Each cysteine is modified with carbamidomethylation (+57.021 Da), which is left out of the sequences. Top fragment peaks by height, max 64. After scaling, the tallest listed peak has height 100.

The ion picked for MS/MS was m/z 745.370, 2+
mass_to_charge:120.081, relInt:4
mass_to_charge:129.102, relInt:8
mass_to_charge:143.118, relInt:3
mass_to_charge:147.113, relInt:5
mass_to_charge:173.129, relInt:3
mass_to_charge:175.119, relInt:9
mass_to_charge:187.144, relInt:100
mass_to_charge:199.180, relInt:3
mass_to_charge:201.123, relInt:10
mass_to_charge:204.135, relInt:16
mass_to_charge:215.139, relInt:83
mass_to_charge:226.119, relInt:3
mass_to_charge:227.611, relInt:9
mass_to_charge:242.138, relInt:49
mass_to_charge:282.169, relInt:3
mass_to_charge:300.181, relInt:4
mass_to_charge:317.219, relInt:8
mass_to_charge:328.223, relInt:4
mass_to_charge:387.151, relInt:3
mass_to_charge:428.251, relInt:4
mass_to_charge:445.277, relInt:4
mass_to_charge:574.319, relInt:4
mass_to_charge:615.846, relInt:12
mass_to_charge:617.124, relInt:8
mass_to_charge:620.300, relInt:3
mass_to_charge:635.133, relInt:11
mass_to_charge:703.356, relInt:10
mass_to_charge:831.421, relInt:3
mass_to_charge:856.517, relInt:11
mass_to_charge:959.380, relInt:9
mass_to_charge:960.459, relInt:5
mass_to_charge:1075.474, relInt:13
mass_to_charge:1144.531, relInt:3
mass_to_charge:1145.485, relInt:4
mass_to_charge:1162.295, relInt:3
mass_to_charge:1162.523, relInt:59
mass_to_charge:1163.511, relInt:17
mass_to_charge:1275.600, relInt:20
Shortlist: {"TLISDEQEEQLGK": 0.99}
Theoretical neutral mass: 1488.7308 Da
Share of listed intensity explained: 67%
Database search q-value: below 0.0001
Residues the ladder does not order: T1-L2, S4-D5
What each peak is:
mass_to_charge:120.081, relInt:4, assignment:?
mass_to_charge:129.102, relInt:8, assignment:y1-H2O
mass_to_charge:143.118, relInt:3, assignment:?
mass_to_charge:147.113, relInt:5, assignment:y1
mass_to_charge:173.129, relInt:3, assignment:internal IS-CO
mass_to_charge:175.119, relInt:9, assignment:?
mass_to_charge:187.144, relInt:100, assignment:a2
mass_to_charge:199.180, relInt:3, assignment:?
mass_to_charge:201.123, relInt:10, assignment:internal IS
mass_to_charge:204.135, relInt:16, assignment:y2
mass_to_charge:215.139, relInt:83, assignment:b2
mass_to_charge:226.119, relInt:3, assignment:?
mass_to_charge:227.611, relInt:9, assignment:?
mass_to_charge:242.138, relInt:49, assignment:?
mass_to_charge:282.169, relInt:3, assignment:?
mass_to_charge:300.181, relInt:4, assignment:?
mass_to_charge:317.219, relInt:8, assignment:y3
mass_to_charge:328.223, relInt:4, assignment:b3
mass_to_charge:387.151, relInt:3, assignment:internal EQE
mass_to_charge:428.251, relInt:4, assignment:y4-NH3
mass_to_charge:445.277, relInt:4, assignment:y4
mass_to_charge:574.319, relInt:4, assignment:y5
mass_to_charge:615.846, relInt:12, assignment:?
mass_to_charge:617.124, relInt:8, assignment:?
mass_to_charge:620.300, relInt:3, assignment:?
mass_to_charge:635.133, relInt:11, assignment:?
mass_to_charge:703.356, relInt:10, assignment:y6
mass_to_charge:831.421, relInt:3, assignment:y7
mass_to_charge:856.517, relInt:11, assignment:?
mass_to_charge:959.380, relInt:9, assignment:?
mass_to_charge:960.459, relInt:5, assignment:y8
mass_to_charge:1075.474, relInt:13, assignment:?
mass_to_charge:1144.531, relInt:3, assignment:?
mass_to_charge:1145.485, relInt:4, assignment:y10-NH3
mass_to_charge:1162.295, relInt:3, assignment:?
mass_to_charge:1162.523, relInt:59, assignment:y10
mass_to_charge:1163.511, relInt:17, assignment:?
mass_to_charge:1275.600, relInt:20, assignment:y11

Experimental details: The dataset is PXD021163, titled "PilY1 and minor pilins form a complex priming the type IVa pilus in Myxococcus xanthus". This sample is of Myxococcus xanthus DK 1622 origin. Experimental condition: strain: DK1622 derivative. Enzymatic digestion was performed using trypsin. Measurements were performed with Q Exactive as the instrument.